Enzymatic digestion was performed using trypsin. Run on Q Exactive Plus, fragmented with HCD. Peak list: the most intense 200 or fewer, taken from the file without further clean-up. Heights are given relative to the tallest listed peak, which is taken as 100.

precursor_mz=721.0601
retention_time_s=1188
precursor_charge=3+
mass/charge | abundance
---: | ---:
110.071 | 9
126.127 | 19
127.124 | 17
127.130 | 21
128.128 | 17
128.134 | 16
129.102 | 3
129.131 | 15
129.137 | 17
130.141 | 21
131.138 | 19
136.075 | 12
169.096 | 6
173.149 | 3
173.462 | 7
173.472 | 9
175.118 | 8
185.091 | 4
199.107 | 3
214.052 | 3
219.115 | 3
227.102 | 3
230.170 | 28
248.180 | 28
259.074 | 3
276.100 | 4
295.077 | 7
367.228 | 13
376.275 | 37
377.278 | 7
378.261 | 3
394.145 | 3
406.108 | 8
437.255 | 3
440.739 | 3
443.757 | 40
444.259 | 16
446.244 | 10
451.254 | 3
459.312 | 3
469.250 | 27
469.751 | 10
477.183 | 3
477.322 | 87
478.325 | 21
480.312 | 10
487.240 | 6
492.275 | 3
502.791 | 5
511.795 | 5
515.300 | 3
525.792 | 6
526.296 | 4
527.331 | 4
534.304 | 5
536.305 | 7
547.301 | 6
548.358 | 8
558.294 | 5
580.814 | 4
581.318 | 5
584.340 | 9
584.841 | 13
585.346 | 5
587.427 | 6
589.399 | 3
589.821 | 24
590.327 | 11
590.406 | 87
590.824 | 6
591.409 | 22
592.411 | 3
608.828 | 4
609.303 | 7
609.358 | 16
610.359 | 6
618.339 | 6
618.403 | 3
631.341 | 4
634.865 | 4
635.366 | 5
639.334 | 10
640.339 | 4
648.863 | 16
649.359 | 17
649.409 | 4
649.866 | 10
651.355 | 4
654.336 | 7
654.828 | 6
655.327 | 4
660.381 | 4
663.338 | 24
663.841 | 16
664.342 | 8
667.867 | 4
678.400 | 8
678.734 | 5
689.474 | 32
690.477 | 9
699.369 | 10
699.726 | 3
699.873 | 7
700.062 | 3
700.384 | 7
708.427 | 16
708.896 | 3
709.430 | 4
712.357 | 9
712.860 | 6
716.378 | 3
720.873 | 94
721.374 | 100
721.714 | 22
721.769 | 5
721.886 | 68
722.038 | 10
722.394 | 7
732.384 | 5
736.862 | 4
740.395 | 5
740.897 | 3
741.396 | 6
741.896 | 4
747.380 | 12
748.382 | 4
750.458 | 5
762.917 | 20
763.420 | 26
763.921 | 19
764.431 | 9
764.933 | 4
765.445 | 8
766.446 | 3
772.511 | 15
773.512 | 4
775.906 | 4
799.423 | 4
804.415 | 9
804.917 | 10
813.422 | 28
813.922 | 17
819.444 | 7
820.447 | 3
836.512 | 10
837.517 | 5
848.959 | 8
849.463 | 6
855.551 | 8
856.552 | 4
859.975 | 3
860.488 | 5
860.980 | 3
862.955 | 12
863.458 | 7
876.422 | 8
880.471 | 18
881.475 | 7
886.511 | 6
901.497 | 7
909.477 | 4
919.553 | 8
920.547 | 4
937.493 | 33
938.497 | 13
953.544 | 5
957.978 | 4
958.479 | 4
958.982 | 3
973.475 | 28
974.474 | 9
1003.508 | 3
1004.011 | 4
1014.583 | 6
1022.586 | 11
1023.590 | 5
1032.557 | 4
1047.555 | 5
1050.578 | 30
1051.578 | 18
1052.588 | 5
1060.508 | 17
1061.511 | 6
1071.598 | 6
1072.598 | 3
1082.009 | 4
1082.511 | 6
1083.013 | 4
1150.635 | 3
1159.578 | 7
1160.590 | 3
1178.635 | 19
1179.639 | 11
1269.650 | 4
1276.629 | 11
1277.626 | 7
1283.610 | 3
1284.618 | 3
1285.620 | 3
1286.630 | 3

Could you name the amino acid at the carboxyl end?
Lysine, written K.

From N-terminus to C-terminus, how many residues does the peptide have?
A total of 15 residues.

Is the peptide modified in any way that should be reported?
Yep: a TMT 6/10/11-plex tag on the N-terminus, oxidation on M10, oxidation on M11 and a TMT 6/10/11-plex tag on K15.

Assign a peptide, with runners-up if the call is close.
[TMT6plex]-HIEVGDGLQM[Oxidation]M[Oxidation]VITK[TMT6plex]
Est. probability: 0.99
Lower-ranked matches: n/a

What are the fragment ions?
y3+ = 590.406, y2+ = 477.322, y1+ = 376.275, b7+ = 937.493, y4+ = 689.474, b8+ = 1050.578, cleaved tag = 230.170, b7++ = 469.250, b9++ = 589.821, b10++ = 663.338, y3+ isotope = 591.409, reporter ion = 127.130, reporter ion = 130.141, y2+ isotope = 478.325, reporter ion = 126.127, reporter ion = 131.138, b9+ = 1178.635, b8+ isotope = 1051.578, b6+ = 880.471, reporter ion = 129.137, reporter ion = 128.128, reporter ion = 127.124, reporter ion = 128.134, b10++ isotope = 663.841, b4+ = 708.427, b3+ = 609.358, reporter ion = 129.131, y5-CH4SO+ = 772.511, b7+ isotope = 938.497, b1+ = 367.228, a8+ = 1022.586, b9++ isotope = 590.327, b9+ isotope = 1179.639, b7++ isotope = 469.751, b2+ = 480.312, y5+ = 836.512, y4+ isotope = 690.477, imm. H = 110.071, y6-CH4SO+ = 919.553, b10++ 2nd isotope = 664.342, b5+ = 765.445, b6+ isotope = 881.475, b10-H2O++ = 654.336, y1+ isotope = 377.278, internal M[Oxidation]M[Oxidation] = 295.077, y7-H2O++ = 547.301, b10-NH3++ = 654.828, b3+ isotope = 610.359, b9++ 2nd isotope = 590.824, b8++ = 525.792, b8+ 2nd isotope = 1052.588, a8+ isotope = 1023.590, y5+ isotope = 837.517, b9-H2O++ isotope = 581.318, internal QM[Oxidation] = 276.100, b4+ isotope = 709.430, b11++ = 736.862, b8-H2O+ = 1032.557, y5-CH4SO+ isotope = 773.512, b9-H2O++ = 580.814, b10-NH3++ isotope = 655.327, b8++ isotope = 526.296, b6++ = 440.739, internal M[Oxidation]M[Oxidation]V = 394.145, precursor-CH4SO+++ isotope = 700.062, a9+ = 1150.635, y3+ 2nd isotope = 592.411, precursor-CH4SO+++ = 699.726, y2-H2O+ = 459.312, y6++ = 492.275, b5+ isotope = 766.446